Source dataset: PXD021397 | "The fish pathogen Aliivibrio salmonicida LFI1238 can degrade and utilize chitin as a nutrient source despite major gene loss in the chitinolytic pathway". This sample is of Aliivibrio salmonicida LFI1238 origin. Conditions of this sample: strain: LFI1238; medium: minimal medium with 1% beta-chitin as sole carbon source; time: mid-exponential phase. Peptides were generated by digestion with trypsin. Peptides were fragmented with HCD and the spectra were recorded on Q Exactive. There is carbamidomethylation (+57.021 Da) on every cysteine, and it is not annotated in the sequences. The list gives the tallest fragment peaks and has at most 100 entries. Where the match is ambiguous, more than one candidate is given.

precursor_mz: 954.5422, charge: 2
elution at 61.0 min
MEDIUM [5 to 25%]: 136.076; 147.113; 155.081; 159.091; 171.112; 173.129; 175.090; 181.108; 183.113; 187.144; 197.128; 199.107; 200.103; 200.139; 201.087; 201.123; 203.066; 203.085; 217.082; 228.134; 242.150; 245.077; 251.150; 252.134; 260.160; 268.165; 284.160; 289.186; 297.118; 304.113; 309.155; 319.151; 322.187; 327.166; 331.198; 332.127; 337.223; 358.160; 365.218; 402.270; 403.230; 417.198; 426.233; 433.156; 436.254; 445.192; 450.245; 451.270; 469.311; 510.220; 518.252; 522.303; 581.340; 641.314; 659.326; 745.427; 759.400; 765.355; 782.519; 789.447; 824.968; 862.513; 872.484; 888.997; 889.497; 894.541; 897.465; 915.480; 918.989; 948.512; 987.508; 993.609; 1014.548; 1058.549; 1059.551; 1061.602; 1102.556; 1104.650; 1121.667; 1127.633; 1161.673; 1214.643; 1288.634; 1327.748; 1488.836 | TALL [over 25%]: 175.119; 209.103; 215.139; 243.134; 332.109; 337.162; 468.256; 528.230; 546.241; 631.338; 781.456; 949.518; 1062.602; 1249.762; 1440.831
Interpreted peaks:
468.256 → y4
546.241 → b5
215.139 → b2
781.456 → y7
332.109 → int. SDE
1440.831 → b13
337.162 → int. HAQ
1249.762 → y11
528.230 → b5-H2O
243.134 → y2-NH3
1014.548 → b9
789.447 → b14 2+
197.128 → b2-H2O
242.150 → y2-H2O
1327.748 → b12
894.541 → y8
433.156 → int. TSDE
417.198 → b4
915.480 → b8
187.144 → a2
581.340 → y5
824.968 → b15 2+
659.326 → b6
1127.633 → b10
260.160 → y2
993.609 → y9
284.160 → b3-H2O
1121.667 → y10
322.187 → int. IHA
450.245 → y4-H2O
889.497 → y16-NH3 2+
641.314 → b6-H2O
897.465 → b8-H2O
358.160 → int. DEI
888.997 → b16 2+
445.192 → int. SDEI
304.113 → int. TSD
451.270 → int. SLIH
331.198 → y3
1104.650 → y10-NH3
469.311 → int. IKQV
Proposed peptides:
- LTSDEIKQVISLIHAQL 0.99
Intensity explained: 48%
Protein match: Exported protein (VSAL_I0430, B6ELQ2)
Position in protein: 167-183
Taxon: Aliivibrio salmonicida
Neutral mass: 1907.070 Da
Looks chimeric with: MAESPTQVLGFLNDLAAK (2+, m/z 952.99): y1 147.113, b2 203.085, y3 289.186, b3 332.127, y4 402.270, y6 631.338, y9 948.512, y10 1061.602